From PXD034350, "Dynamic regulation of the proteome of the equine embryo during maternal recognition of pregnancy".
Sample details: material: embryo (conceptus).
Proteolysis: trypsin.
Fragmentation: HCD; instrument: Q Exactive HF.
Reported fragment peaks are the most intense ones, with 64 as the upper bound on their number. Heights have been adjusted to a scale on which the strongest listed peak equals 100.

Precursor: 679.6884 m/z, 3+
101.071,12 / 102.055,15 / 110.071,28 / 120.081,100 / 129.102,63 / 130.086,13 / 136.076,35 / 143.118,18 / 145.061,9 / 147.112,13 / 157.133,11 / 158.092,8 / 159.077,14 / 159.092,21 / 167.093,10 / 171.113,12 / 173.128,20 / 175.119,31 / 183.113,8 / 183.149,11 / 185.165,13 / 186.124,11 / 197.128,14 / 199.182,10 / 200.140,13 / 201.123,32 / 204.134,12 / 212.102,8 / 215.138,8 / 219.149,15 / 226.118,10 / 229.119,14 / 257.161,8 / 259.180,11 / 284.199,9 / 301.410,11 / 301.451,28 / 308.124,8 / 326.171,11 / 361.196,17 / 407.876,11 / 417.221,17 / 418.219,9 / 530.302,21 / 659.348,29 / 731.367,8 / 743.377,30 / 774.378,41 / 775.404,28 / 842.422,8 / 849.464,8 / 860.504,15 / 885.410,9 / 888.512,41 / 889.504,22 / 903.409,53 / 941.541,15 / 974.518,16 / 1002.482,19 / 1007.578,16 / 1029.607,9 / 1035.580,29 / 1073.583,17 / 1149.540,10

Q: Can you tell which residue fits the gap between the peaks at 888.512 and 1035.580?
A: The gap comes to 147.068. The residue that fits is phenylalanine (F), residue mass 147.068.

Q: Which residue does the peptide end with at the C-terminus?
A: Residue: arginine (R).

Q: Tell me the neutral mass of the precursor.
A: Neutral mass = 3 × (m/z − 1.00728) = 2036.043 Da.

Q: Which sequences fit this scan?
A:
#1 FNRPFLLFVEDELNQR (99%)

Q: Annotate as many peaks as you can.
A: {"101.071": "imm Q", "102.055": "imm E", "120.081": "imm F", "158.092": "y1-NH3", "175.119": "y1", "417.221": "y3", "418.219": "b3", "530.302": "y4", "659.348": "y5", "774.378": "y6", "885.410": "y7-H2O", "888.512": "b7", "903.409": "y7", "1002.482": "y8", "1007.578": "a8", "1035.580": "b8", "1149.540": "y9"}

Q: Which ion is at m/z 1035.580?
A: m/z 1035.580 is b8: the first 8 residues (FNRPFLLF), charge 1+.

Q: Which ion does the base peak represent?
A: m/z 120.081 is assigned as imm F, that is, the immonium ion of phenylalanine.

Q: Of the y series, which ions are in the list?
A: y1, y3, y4, y5, y6, y7, y8 and y9.

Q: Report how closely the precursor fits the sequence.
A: The deviation from the calculated m/z of 679.6899 is -2.3 ppm.